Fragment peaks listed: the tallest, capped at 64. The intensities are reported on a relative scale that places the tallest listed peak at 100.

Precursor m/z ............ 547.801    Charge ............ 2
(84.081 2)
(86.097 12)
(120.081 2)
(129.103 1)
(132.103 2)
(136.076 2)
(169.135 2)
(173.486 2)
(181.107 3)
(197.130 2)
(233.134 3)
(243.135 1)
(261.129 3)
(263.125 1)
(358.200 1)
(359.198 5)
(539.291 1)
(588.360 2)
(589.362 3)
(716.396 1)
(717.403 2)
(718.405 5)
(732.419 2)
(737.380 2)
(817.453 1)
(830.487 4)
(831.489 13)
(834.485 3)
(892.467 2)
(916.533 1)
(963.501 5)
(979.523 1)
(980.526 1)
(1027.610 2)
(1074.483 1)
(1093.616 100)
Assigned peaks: imm. L/I at 86.097; b8 at 963.501; a2 at 233.134; y7 at 834.485; b2 at 261.129; imm. F at 120.081; y1 at 132.103; imm. K-NH3 at 84.081; b2-CH4SO at 197.130; b7 at 892.467; y7-NH3 at 817.453; p-NH3++ at 539.291
Candidate peptides:
1. M[+15.9949]ILNKEFAL (good)
Modified residues: oxidation on M1; Elemental formula: C50H83N11O14S; Theoretical neutral mass: 1093.5842 Da; Bond coverage: 3 of 8; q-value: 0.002; Protein match: Bifunctional heparan sulfate N-deacetylase/N-sulfotransferase 4 (NDST4, Q9H3R1); Position in protein: 399-407

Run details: Species of origin: Homo sapiens. Conditions of this sample: run type: fraction series; strain: SK-N-MC expressing HLA-A*02:01; material: cells; health: Ewing sarcoma; treatment: untreated; extract: HLA class I peptides (bb7.2 immunoprecipitation); fraction: 9. Protease digestion: not performed. Tandem mass spectra were obtained on Orbitrap Fusion.